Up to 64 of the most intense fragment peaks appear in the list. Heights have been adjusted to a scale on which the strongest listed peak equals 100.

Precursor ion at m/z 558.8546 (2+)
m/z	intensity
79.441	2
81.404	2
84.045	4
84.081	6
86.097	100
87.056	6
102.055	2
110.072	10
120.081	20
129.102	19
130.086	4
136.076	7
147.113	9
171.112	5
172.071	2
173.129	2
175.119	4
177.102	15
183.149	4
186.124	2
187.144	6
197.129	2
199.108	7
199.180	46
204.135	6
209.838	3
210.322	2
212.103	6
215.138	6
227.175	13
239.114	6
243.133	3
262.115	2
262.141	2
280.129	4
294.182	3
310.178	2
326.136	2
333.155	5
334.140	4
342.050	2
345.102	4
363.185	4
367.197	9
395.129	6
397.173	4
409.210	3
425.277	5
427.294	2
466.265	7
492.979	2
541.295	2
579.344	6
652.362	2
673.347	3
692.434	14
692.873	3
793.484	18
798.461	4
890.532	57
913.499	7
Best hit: LIPTLLVYGK 0.99
Chemical formula: C55H93N11O13
Calculated monoisotopic mass: 1115.6954 Da
Error: -0.7 ppm
Share of listed intensity explained: 69%
Cleavages seen: 8 of 9
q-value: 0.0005
Protein match: DNA-directed RNA polymerase subunit beta' (rpoC, A5FIJ4)
Residues the ladder does not order: none
Peak labels:
79.441	2	unknown
81.404	2	unknown
84.045	4	unknown
84.081	6	imm(K-NH3)
86.097	100	imm(L/I)
87.056	6	unknown
102.055	2	unknown
110.072	10	unknown
120.081	20	unknown
129.102	19	y1-H2O
130.086	4	y1-NH3
136.076	7	imm(Y)
147.113	9	y1
171.112	5	internal PT-CO
172.071	2	unknown
173.129	2	unknown
175.119	4	unknown
177.102	15	unknown
183.149	4	unknown
186.124	2	y2-H2O
187.144	6	internal TL-CO
197.129	2	internal TL-H2O
199.108	7	internal PT
199.180	46	a2
204.135	6	y2
209.838	3	unknown
210.322	2	unknown
212.103	6	unknown
215.138	6	internal TL
227.175	13	b2
239.114	6	unknown
243.133	3	unknown
262.115	2	unknown
262.141	2	unknown
280.129	4	unknown
294.182	3	unknown
310.178	2	unknown
326.136	2	unknown
333.155	5	unknown
334.140	4	unknown
342.050	2	unknown
345.102	4	unknown
363.185	4	unknown
367.197	9	y3
395.129	6	unknown
397.173	4	unknown
409.210	3	unknown
425.277	5	b4
427.294	2	internal TLLV
466.265	7	y4
492.979	2	unknown
541.295	2	unknown
579.344	6	y5
652.362	2	unknown
673.347	3	unknown
692.434	14	y6
692.873	3	unknown
793.484	18	y7
798.461	4	unknown
890.532	57	y8
913.499	7	unknown

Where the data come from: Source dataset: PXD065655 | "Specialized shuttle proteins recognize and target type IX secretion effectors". Species sampled: Flavobacterium johnsoniae. Conditions of this sample: strain: CJ1827 (streptomycin-resistant derivative of ATCC 17061); material: cell lysate; medium: Casitone Yeast Extract (CYE); extract: anti-GFP co-immunoprecipitation after DSSO cross-linking. The digestion used trypsin. Instrument = Q Exactive Plus. The software merged each recognised isotope cluster into one peak at charge 1.